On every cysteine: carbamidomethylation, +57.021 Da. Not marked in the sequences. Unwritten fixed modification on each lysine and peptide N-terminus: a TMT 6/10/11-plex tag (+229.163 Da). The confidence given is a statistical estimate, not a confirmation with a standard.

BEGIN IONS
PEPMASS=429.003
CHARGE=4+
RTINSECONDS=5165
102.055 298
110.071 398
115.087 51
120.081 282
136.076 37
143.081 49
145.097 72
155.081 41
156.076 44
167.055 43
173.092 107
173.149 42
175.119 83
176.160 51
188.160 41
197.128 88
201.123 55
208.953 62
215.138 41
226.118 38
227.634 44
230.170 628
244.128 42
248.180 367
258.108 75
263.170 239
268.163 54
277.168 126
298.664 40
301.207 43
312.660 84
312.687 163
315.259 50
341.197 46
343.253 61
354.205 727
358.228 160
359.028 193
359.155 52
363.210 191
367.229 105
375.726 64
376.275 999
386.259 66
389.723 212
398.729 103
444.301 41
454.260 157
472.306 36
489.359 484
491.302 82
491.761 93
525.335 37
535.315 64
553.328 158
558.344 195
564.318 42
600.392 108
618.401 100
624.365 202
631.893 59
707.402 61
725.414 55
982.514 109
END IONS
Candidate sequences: {"HSVATAADLELK": "confident"}
Mods: only the fixed ones; Calculated monoisotopic mass: 1711.9874 Da; Intensity explained: 69%; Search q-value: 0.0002; Source protein: Proteasome adapter and scaffold protein ECM29 (Ecpas, Q6PDI5); Species: Mus musculus; Order not fixed by the main ion series: A7-D8
Peaks accounted for: 376.275 y(1) | 354.205 b(5)-H2O++ | 230.170 tag ion | 489.359 y(2) | 110.071 immonium H | 102.055 immonium E | 389.723 b(6)-H2O++ | 624.365 b(4) | 363.210 b(5)++ | 312.687 b(4)++ | 553.328 b(3) | 454.260 b(2) | 277.168 b(3)++ | 982.514 b(8) | 600.392 y(3)-H2O | 173.092 int(AT) | 367.229 b(1) | 398.729 b(6)++ | 618.401 y(3) | 491.761 b(8)++ | 258.108 int(AAD) | 145.097 int(AT-CO) | 535.315 b(3)-H2O | 707.402 b(5)-H2O | 725.414 b(5) | 268.163 b(3)-H2O++ | 359.155 int(TAAD) | 115.087 int(AA-CO) | 143.081 int(AA) | 227.634 b(2)++ | 244.128 int(ATA) | 155.081 int(AT-H2O) | 226.118 int(ATA-H2O) | 525.335 a(3)

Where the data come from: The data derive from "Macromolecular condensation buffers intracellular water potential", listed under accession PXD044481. Organism: Mus musculus. Sample details: material: primary lung fibroblasts; tmt channels: control, hypoosmotic, hyperosmotic, low temperature, high temperature (duplicates) mixed in one run. Cleaved with trypsin. Mass spectrometer: Q Exactive. Fragmentation method: HCD.